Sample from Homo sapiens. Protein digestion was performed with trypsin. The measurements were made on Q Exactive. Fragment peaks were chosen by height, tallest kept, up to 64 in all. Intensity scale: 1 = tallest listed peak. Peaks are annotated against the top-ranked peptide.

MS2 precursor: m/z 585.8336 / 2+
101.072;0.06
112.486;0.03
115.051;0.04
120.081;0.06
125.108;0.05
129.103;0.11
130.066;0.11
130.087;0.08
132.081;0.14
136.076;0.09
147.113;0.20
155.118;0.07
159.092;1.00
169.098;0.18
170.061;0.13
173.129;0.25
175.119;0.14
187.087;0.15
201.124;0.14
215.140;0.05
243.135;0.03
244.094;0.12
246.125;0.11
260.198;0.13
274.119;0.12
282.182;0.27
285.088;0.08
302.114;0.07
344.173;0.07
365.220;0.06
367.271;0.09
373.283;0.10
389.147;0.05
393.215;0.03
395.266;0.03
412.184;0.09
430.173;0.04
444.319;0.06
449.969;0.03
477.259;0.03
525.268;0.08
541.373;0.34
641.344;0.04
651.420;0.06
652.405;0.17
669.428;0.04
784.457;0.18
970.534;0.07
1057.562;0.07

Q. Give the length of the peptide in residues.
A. Peptide length = 10 residues.

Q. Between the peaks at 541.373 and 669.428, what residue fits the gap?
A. Gap: 128.055 | Match: glutamine (Q) | Residue mass: 128.059

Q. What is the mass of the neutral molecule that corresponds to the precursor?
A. 1169.653 Da, where the mass equals 2 times (m/z − 1.00728).

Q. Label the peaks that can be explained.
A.
Imm-W 159.092
y5 541.373
int PAL 282.182
a2 173.129
y1 147.113
int PA 169.098
y7 784.457
y6-NH3 652.405
b2 201.124
y2 260.198
int SW 274.119
int DQ 244.094
int SW-CO 246.125
y1-H2O 129.103
y3 373.283
int DQPA 412.184
y1-NH3 130.087
y9 1057.562
y8 970.534
int WD 302.114
Imm-Q 101.072
y4 444.319
int SWD 389.147
y6 669.428
int WDQ 430.173
y8-NH3^2 477.259
int PALL 395.266

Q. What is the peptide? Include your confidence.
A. LSWDQPALLK
Reliability: 0.99

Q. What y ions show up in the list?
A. y1, y2, y3, y4, y5, y6, y7, y8 and y9.

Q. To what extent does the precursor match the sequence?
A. Compared with the calculated m/z (585.8295), the error amounts to +7.0 ppm.

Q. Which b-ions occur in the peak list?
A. b2.